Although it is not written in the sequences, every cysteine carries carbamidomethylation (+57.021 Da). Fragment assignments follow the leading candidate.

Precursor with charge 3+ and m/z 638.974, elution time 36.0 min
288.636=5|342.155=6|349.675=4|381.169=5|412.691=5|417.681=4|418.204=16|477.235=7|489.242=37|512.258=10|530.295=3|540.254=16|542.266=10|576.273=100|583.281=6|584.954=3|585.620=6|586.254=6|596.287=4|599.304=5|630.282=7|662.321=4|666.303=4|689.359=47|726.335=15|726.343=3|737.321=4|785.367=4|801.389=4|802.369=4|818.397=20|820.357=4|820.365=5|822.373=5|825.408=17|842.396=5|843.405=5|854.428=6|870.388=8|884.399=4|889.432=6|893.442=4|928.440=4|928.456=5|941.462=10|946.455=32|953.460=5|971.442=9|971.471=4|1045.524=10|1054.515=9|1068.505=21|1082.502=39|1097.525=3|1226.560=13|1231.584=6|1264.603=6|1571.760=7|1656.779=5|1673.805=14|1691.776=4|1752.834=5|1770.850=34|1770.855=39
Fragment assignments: {"y5++": 288.636, "internal FGH": 342.155, "internal GHW": 381.169, "y3+": 418.204, "y4+": 489.242, "b11-H2O++": 540.254, "y5+": 576.273, "b7-H2O+": 666.303, "y6+": 689.359, "internal PTFGHW": 726.335, "y7+": 818.397, "a8+": 842.396, "b8+": 870.388, "y8+": 889.432, "y9-H2O+": 928.456, "y9+": 946.455, "y10+": 1045.524, "b11+": 1097.525, "b12+": 1226.560, "y11+": 1231.584, "y15-NH3+": 1656.779, "y15+": 1673.805, "y16-H2O+": 1752.834, "y16+": 1770.855}
Candidates: {"GSPTFGHWVGAELSAENR": "very strong"}
Calculated mass: 1913.9020 Da
Explained intensity: 58%
Protein: dTDP-4-dehydrorhamnose 3,5-epimerase (CCNA_03748, A0A0H3CD10)
Position in protein: 91-108
Taxon: Caulobacter vibrioides
Precursor neutral mass: 1913.900 Da
Stretches of unproven order: G1-S2, T4-H7, E16-R18

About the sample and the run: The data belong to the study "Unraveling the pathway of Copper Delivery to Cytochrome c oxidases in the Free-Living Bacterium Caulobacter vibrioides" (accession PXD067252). The sample originates from Caulobacter vibrioides NA1000. Conditions of this sample: strain: NA1000; material: whole cells. Protein cleavage by trypsin. Acquired on timsTOF Pro.